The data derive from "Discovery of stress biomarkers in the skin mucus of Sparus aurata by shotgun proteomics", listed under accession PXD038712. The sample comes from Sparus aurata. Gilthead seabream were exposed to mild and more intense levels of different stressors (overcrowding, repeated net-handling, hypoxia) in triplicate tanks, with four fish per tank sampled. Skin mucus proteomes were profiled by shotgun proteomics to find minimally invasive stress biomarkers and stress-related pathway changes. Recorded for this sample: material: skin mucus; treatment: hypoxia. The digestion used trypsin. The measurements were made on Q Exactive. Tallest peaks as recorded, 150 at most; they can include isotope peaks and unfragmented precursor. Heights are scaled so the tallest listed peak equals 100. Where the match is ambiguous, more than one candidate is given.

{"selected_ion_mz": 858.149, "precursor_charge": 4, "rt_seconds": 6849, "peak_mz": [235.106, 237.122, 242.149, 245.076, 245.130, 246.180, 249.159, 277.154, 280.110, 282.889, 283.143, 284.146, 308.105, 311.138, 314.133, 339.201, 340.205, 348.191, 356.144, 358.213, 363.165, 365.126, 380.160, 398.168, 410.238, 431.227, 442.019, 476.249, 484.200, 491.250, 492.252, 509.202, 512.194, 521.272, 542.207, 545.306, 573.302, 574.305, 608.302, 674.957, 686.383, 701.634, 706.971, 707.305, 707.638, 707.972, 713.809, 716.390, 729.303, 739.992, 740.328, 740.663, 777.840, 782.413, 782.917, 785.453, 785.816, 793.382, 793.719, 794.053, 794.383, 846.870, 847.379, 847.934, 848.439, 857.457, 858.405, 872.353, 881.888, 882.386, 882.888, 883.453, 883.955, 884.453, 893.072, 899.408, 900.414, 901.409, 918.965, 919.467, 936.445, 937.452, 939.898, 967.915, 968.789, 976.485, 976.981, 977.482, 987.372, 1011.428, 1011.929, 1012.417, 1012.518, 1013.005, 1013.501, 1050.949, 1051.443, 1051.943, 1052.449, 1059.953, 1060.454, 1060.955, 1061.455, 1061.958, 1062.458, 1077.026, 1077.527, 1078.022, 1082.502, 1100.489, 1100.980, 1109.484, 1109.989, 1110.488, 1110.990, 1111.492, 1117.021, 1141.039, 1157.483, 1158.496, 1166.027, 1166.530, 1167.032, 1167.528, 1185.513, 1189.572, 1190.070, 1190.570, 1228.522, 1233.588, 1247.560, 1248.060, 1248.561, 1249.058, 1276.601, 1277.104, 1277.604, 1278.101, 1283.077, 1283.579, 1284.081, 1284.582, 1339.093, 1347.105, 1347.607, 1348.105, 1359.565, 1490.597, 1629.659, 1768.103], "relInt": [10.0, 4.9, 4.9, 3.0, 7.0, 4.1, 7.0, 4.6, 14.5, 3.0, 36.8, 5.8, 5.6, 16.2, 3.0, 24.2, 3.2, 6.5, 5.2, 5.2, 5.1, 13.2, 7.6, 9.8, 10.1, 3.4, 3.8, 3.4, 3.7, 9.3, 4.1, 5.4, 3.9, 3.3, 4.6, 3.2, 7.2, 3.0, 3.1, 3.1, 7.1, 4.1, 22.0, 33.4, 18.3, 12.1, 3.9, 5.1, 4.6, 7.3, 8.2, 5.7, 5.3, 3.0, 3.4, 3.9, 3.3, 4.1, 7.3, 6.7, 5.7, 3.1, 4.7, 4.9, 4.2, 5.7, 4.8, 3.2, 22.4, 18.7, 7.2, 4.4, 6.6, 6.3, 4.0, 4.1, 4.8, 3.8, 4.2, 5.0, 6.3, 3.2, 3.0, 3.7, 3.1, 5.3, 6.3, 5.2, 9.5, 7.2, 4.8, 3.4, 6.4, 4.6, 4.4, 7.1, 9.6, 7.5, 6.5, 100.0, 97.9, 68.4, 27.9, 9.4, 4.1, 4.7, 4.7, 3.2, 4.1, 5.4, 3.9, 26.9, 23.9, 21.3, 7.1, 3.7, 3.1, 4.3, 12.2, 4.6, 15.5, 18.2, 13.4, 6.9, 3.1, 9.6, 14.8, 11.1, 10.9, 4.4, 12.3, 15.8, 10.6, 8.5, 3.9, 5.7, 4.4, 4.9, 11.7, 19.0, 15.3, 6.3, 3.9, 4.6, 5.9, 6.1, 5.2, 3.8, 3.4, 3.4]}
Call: YFSEPLQAYIVPSGDAHQSEYIAPC(+57.02)DC(+57.02)RR (99%)
Mods: carbamidomethylation on C25 and carbamidomethylation on C27 | Elemental formula: C150H221N41O48S2 | Calculated mass: 3428.5554 Da | Protein's organism: Sparus aurata | Observed mass: 3428.567 Da | Residues the ladder does not order: Y1-F2, E4-L6, G14-D15, A16-H17, S19-D26, C27-R29
Marked peaks: 491.250 y3; 713.809 y11(2+); 777.840 y12(2+); 881.888 y14(2+); 967.915 y16(2+); 1011.428 y17(2+); 1059.953 y18(2+); 706.971 y18(3+); 1109.484 y19(2+); 739.992 y19(3+); 1166.027 y20(2+); 1247.560 y21(2+); 1283.077 y22(2+); 1347.105 y23(2+); 311.138 b2; 398.168 b3; 936.445 b8; 1050.949 y18-18(2+); 1100.489 y19-18(2+); 380.160 b3-18; 509.202 b4-18; 283.143 a2; 235.106 internal FS; 242.149 internal LQ; 249.159 internal YI-28; 277.154 internal YI; 314.133 internal SEP; 339.201 internal PLQ; 348.191 internal AYI; 363.165 internal QAY; 410.238 internal PLQA; 476.249 internal LQAY; 573.302 internal PLQAY; 686.383 internal PLQAYI; 284.146 a2+i; 340.205 internal PLQ+i; 492.252 y3+i; 574.305 internal PLQAY+i; 707.305 y18(3+)+i; 707.638 y18(3+)+2i; 707.972 y18(3+)+3i; 740.328 y19(3+)+i; 740.663 y19(3+)+2i; 882.386 y14(2+)+i; 882.888 y14(2+)+2i; 937.452 b8+i; 1011.929 y17(2+)+i; 1051.443 y18-18(2+)+i; 1051.943 y18-18(2+)+2i; 1052.449 y18-18(2+)+3i; 1060.454 y18(2+)+i; 1060.955 y18(2+)+2i; 1061.455 y18(2+)+3i; 1109.989 y19(2+)+i; 1110.488 y19(2+)+2i; 1110.990 y19(2+)+3i; 1166.530 y20(2+)+i; 1167.032 y20(2+)+2i; 1167.528 y20(2+)+3i; 1248.060 y21(2+)+i; 1248.561 y21(2+)+2i; 1249.058 y21(2+)+3i; 1283.579 y22(2+)+i; 1284.081 y22(2+)+2i; 1284.582 y22(2+)+3i; 1347.607 y23(2+)+i; 1348.105 y23(2+)+2i